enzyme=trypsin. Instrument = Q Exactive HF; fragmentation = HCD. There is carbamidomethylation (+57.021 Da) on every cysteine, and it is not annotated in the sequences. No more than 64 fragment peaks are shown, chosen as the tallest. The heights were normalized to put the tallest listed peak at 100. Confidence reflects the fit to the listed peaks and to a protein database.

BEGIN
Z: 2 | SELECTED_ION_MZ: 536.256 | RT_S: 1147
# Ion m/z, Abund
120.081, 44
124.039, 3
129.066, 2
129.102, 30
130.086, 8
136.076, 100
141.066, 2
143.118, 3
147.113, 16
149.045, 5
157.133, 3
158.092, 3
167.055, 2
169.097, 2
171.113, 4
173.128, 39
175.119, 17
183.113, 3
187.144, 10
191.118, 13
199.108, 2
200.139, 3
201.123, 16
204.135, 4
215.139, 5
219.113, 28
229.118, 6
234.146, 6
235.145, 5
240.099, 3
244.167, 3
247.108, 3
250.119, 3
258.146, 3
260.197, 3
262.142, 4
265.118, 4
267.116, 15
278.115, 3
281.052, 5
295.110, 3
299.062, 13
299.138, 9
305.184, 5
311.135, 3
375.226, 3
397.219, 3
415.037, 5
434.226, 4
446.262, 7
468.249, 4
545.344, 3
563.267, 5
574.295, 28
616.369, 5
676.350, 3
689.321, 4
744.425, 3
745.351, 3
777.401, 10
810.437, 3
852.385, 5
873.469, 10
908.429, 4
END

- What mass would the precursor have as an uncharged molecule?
  Result 1070.497 Da; calc: (m/z − 1.00728) × 2.

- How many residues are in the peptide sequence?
  Length: 9 residues.

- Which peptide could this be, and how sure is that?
  YMTIEAESK
Confidence in the match: high, 98%
Close rivals: none

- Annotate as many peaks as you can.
  147.113 y1+, 234.146 y2+, 434.226 y4+, 563.267 y5+, 676.350 y6+, 777.401 y7+, 908.429 y8+, 295.110 b2+, 129.102 y1-H2O+, 130.086 y1-NH3+, 267.116 a2+, 136.076 Imm-Y

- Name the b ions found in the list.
  b2.